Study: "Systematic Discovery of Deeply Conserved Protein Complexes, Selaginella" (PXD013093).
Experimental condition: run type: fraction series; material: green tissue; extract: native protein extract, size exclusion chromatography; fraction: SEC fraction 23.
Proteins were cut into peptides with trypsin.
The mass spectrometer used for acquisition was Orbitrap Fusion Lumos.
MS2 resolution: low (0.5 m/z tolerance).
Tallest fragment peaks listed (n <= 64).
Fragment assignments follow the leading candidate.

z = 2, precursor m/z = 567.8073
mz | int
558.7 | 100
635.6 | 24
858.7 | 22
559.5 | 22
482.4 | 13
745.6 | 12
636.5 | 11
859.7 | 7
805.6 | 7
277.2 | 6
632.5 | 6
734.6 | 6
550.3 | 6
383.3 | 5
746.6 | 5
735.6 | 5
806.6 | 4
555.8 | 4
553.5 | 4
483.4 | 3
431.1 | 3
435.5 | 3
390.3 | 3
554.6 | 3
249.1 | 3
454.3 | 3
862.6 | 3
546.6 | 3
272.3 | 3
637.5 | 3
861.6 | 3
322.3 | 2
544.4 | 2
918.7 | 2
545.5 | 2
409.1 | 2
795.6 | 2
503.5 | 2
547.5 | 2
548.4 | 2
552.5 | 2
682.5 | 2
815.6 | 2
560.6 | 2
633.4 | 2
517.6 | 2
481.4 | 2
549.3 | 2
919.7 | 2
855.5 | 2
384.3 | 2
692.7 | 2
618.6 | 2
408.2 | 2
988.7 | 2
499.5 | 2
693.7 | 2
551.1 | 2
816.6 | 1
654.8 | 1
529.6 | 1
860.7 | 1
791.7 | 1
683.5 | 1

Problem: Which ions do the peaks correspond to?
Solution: {"y5": 632.5, "y6": 745.6, "y7": 858.7, "b2": 277.2, "b3": 390.3, "b4": 503.5, "a2": 249.1, "p-H2O++": 558.7, "y5 iso1": 633.4, "y7 iso1": 859.7}

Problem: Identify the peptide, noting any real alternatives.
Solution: FEILDQELK - 0.95

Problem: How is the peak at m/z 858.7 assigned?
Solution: The m/z 858.7 peak is y7, meaning the last 7 residues (ILDQELK), charge 1+.